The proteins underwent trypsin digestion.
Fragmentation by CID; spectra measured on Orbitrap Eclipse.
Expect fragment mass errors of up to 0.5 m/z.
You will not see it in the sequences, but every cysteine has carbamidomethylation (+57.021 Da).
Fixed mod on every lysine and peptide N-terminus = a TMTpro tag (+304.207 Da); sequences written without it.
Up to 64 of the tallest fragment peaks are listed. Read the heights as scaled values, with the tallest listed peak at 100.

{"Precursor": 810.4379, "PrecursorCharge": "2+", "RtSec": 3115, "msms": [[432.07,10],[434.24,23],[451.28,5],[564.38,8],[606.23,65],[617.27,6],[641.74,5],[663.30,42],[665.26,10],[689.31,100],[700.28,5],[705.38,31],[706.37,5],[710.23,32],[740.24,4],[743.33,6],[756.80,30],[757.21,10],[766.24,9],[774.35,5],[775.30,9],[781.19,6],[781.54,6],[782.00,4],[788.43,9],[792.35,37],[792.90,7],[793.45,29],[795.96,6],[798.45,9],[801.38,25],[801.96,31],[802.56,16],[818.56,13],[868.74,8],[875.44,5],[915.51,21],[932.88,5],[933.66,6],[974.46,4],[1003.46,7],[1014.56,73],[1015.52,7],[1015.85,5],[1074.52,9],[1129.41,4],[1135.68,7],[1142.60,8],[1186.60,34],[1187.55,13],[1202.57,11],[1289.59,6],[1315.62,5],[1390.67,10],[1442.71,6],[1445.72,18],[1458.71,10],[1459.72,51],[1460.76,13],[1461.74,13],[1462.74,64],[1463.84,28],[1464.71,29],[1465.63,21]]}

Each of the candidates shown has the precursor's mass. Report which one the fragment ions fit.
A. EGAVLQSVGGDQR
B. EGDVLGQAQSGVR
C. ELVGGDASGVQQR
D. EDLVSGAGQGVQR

Option B.

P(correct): 99%
What each peak is:
mz,ion
434.24,b1
606.23,b3
617.27,y6
705.38,b4
706.37,b4 isotope
801.38,prec-H2O(2+)
818.56,b5
875.44,b6
915.51,y9
1003.46,b7
1014.56,y10
1015.52,y10 isotope
1074.52,b8
1186.60,y12
1187.55,y12 isotope
1202.57,b9
1289.59,b10
1445.72,b12